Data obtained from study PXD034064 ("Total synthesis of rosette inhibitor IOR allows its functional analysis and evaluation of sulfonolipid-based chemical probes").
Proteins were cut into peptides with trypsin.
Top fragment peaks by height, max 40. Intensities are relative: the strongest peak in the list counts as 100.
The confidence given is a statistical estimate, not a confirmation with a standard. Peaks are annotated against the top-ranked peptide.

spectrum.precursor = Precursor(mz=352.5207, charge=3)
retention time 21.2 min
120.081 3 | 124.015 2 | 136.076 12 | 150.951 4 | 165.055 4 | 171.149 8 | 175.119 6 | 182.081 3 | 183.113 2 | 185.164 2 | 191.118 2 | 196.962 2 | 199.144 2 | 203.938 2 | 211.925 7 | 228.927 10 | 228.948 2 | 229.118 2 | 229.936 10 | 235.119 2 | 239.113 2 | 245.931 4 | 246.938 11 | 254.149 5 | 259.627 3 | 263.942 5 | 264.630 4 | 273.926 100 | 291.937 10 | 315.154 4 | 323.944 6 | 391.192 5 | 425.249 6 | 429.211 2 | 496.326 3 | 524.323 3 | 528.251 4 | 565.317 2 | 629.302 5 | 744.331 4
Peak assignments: 171.149 = a2, 175.119 = y1, 199.144 = b2, 264.630 = y4++, 315.154 = y5++, 391.192 = y3, 429.211 = y7++, 528.251 = y4, 629.302 = y5, 744.331 = y6
Leading candidate: VVLDTHSER
Match confidence: very high
Intensity explained: 16% | Bond coverage: 6 of 8 | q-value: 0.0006 | Source protein: Uncharacterized protein (PTSG_02659, F2U2Y1) | Residues: 1634-1642